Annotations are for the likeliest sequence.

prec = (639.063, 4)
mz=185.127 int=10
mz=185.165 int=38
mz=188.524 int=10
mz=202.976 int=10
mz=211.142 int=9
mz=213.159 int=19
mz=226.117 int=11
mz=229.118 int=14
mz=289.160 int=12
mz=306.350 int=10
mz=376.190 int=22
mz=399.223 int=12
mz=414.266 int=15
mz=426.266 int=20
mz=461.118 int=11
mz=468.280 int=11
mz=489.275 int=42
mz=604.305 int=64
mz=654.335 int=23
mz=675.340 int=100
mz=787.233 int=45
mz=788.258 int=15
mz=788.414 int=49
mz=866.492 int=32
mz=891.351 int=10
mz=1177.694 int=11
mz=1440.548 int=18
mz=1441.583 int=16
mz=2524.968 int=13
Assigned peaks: y2 at 289.160 | y3 at 376.190 | y4 at 489.275 | y5 at 604.305 | y6 at 675.340 | y7 at 788.414 | b2 at 213.159 | b4 at 399.223 | b8 at 866.492 | b13 2+ at 654.335 | a2 at 185.165 | internal IA at 185.127 | internal LP at 211.142 | internal DI at 229.118 | internal KPEL at 468.280
Rank 1: VLGEKPELPDGGDDDDIIADISNR
Estimated probability: 90%
Chemical formula: C107H173N29O43
Calculated mass: 2552.2242 Da
Matched intensity: 68%
Bonds covered: 10 of 23
Protein: Scinderin (SCIN, Q9Y6U3)
Measured neutral mass: 2552.223 Da
Stretches of unproven order: V1-L2, G3-E4, K5-L8, P9-D13, D14-I17, N23-R24

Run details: The biological material was derived from Homo sapiens. Cleaved with trypsin. Recorded with HCD fragmentation (instrument: Q Exactive HF).